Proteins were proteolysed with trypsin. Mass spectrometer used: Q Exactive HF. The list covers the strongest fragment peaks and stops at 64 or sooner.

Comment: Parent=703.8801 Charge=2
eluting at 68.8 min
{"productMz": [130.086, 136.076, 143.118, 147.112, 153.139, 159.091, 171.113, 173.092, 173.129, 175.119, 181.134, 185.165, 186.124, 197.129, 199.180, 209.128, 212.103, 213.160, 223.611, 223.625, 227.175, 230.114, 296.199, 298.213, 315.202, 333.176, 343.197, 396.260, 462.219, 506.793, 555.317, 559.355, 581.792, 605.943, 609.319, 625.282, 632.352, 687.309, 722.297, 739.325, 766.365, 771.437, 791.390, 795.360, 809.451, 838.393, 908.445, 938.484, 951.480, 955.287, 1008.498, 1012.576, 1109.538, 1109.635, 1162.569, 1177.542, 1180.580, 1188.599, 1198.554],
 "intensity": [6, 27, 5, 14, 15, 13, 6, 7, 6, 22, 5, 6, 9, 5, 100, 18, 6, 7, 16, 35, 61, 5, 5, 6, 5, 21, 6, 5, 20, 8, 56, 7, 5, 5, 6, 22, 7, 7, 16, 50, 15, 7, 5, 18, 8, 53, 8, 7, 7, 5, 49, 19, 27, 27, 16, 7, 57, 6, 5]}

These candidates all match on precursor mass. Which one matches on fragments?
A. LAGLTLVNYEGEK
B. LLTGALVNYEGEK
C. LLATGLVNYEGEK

(C)

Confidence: 99%
Explained peaks:
130.086	y1-NH3
136.076	imm. Y
147.112	y1
173.092	internal-AT
185.165	internal-LV-CO
199.180	a2
212.103	internal-ATG-H2O
213.160	internal-LV
227.175	b2
230.114	internal-ATG
298.213	b3
333.176	y3
343.197	internal-LATG
462.219	y4
581.792	y11-H2O²⁺
625.282	y5
722.297	y6-NH3
739.325	y6
838.393	y7
951.480	y8
1008.498	y9
1109.538	y10
1162.569	y11-H2O
1180.580	y11
Probably co-isolated: IGKPPQIDISALR/2 at m/z 704.42, with b2 171.113, y1 175.119, b4 396.260, y5 559.355, y9 1012.576, y10 1109.635